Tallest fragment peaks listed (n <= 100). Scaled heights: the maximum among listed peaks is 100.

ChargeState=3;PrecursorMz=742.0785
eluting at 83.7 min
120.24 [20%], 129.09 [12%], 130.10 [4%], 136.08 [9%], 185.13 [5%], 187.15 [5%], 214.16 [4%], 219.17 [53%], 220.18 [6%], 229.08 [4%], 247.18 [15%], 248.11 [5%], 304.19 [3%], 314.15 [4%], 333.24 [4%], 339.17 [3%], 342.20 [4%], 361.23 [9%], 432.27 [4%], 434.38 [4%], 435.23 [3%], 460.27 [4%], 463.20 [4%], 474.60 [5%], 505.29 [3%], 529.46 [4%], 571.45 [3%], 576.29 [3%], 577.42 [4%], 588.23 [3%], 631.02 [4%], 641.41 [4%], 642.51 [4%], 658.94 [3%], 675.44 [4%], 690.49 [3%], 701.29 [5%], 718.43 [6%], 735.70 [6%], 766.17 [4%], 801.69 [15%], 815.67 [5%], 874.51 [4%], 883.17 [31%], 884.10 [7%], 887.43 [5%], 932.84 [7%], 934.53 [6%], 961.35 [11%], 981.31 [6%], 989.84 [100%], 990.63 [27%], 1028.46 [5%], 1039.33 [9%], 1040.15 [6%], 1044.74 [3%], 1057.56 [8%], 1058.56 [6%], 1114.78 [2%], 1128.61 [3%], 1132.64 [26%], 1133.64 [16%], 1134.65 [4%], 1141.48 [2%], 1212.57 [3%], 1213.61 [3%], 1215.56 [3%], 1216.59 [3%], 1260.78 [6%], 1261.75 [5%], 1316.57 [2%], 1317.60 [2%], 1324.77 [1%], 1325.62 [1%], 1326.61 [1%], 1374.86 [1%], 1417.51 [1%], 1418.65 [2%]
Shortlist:
* FVGGVYGGNIKPTPFLCLTLK: 99%
Modified residues: none | Bond coverage: 10 of 20 | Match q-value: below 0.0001 | Precursor neutral mass: 2223.214 Da | Order not shown by the fragments: G4-V5, G7-I10, P12-T13, P14-F15, C17-K21
Peak annotations: {"imm. F": 120.24, "y1-H2O": 129.09, "imm. Y": 136.08, "a2": 219.17, "b2": 247.18, "b3": 304.19, "a4": 333.24, "y3 or b4": 361.23, "a5": 432.27, "b5": 460.27, "y5": 577.42, "y11 2+": 631.02, "y6": 690.49, "y15 2+": 801.69, "y16 2+": 883.17, "y8": 934.53, "y18 2+": 961.35, "y19 2+": 989.84, "y20 2+": 1039.33, "y10": 1132.64, "y10 iso1": 1133.64, "y11": 1260.78, "y11 iso1": 1261.75}

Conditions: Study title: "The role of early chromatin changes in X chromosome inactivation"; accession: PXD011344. Material from Mus musculus was analysed. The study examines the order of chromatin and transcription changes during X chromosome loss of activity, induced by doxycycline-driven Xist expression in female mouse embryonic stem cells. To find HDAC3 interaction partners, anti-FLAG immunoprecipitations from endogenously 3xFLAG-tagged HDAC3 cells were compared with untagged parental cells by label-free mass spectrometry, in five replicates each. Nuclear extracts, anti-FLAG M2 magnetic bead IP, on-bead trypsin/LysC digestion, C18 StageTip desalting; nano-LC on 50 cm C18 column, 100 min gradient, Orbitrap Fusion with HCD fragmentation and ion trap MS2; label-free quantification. Enzymatic digestion was performed using trypsin. How were the spectra acquired? On Orbitrap Fusion, using HCD. Expect fragment mass errors of up to 0.5 m/z.